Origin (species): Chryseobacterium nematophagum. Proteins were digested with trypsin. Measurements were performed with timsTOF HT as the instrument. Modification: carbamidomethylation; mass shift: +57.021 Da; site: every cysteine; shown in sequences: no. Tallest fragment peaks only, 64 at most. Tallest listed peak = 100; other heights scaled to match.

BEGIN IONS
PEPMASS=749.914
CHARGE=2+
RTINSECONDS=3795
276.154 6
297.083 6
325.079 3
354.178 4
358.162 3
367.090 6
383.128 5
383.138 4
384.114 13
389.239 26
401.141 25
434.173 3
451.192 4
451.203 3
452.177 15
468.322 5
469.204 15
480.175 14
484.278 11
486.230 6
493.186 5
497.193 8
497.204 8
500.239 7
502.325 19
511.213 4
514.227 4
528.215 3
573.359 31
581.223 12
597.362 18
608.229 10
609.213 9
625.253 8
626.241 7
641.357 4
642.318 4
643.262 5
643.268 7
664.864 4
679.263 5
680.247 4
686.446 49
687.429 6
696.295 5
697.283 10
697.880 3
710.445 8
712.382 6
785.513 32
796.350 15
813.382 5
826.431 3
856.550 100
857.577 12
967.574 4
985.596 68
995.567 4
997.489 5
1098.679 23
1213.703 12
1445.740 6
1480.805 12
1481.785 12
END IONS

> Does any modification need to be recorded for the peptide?
Modifications to report: none.

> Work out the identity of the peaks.
y2 276.15; y3 389.24; y4 502.33; y5 573.36; y6 686.45; y7 785.51; y8 856.55; y9 985.60; y10 1098.68; y11 1213.70; b4 401.14; b5 514.23; b6 643.27; b8 813.38; b10 997.49; y9-H2O 967.57; b4-H2O 383.13; b4-NH3 384.11; b5-NH3 497.20; b6-H2O 625.25; b6-NH3 626.24; b7-H2O 696.30; b7-NH3 697.28; b8-NH3 796.35; a5 486.23; int(DLE) 358.16

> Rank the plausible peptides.
NGNDLEAVIAILEK (prob. 99%)